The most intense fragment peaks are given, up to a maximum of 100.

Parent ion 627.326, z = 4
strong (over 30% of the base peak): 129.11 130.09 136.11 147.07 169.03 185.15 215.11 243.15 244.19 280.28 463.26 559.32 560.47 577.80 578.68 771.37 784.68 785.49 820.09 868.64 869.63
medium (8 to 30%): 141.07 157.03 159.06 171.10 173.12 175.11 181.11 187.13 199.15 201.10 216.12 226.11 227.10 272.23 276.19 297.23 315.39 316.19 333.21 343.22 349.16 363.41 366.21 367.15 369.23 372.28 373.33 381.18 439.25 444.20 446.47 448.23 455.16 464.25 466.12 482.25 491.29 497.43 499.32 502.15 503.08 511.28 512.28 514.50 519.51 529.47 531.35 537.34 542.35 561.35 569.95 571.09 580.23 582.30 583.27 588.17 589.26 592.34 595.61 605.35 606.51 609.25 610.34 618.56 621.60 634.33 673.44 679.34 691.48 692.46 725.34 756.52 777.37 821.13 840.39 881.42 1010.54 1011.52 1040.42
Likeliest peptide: KPAS[Phospho]PPLPAGQQERPSLIPETGR (0.98)
Calculated mass: 2505.2741 Da
Bond coverage: 10 of 22
Observed mass: 2505.275 Da
Stretches of unproven order: K1-P2, S4-L7, G10-E13, R14-S16, P19-E20, T21-G22
Annotated peaks:
ion	m/z
y1	175.11
y3	333.21
y5	559.32
y7	785.49
y14++	784.68
y15++	820.09
y16++	868.64
b2	226.11
b3	297.23
b7	771.37
b13++	691.48
y3-NH3	316.19
y4-H2O	444.20
b4-H3PO4	366.21
b5-H3PO4	463.26
b7-H3PO4	673.44
b12-H3PO4++	577.80
y5++ or b3-NH3	280.28
y5 13C	560.47

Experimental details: Source species: Mus musculus. Analysis was carried out on Orbitrap Fusion Lumos. Fragment masses are of low resolution, good to about 0.5 m/z.